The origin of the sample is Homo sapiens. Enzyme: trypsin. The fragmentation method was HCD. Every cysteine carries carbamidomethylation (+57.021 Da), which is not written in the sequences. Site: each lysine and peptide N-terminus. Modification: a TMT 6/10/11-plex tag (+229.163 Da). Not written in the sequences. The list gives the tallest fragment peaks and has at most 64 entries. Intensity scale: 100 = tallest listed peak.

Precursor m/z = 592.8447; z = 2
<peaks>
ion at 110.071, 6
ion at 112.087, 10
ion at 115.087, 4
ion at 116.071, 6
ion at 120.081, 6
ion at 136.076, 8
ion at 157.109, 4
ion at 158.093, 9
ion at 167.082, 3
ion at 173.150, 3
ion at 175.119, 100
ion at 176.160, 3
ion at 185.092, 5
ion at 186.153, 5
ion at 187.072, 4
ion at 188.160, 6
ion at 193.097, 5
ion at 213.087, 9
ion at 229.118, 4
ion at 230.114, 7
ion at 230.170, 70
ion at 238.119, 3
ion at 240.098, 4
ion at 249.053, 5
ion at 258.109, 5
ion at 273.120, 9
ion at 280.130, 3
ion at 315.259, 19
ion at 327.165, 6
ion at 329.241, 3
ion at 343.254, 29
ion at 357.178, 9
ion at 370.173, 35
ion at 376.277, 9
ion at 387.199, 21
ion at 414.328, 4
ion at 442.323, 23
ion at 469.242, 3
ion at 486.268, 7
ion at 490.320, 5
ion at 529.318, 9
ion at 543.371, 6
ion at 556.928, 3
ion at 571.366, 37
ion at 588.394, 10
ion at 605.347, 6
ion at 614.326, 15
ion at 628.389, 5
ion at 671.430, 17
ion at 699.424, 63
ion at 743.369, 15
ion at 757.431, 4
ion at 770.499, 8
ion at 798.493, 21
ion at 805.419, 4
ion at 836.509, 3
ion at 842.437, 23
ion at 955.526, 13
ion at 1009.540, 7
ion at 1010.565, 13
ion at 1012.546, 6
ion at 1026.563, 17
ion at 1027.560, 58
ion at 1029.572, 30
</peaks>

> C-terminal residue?
Arginine, symbol R.

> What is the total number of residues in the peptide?
Its length is 8 residues.

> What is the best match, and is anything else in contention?
* LVEQVPDR [0.99]

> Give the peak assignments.
175.119 = y(1) | 387.199 = y(3) | 486.268 = y(4) | 614.326 = y(5) | 743.369 = y(6) | 842.437 = y(7) | 343.254 = b(1) | 442.323 = b(2) | 571.366 = b(3) | 699.424 = b(4) | 798.493 = b(5) | 1010.565 = b(7) | 157.109 = y(1)-H2O | 158.093 = y(1)-NH3 | 273.120 = y(2)-NH3 | 370.173 = y(3)-NH3 | 469.242 = y(4)-NH3 | 315.259 = a(1) | 414.328 = a(2) | 543.371 = a(3) | 671.430 = a(4) | 770.499 = a(5) | 185.092 = int PD-CO | 213.087 = int PD | 229.118 = int VE | 230.114 = int EQ-CO | 240.098 = int EQ-H2O | 258.109 = int EQ | 357.178 = int VEQ | 112.087 = immonium R-NH3 | 230.170 = tag ion

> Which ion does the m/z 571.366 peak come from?
Identity of m/z 571.366: b(3) - the first 3 residues (LVE), charge 1+.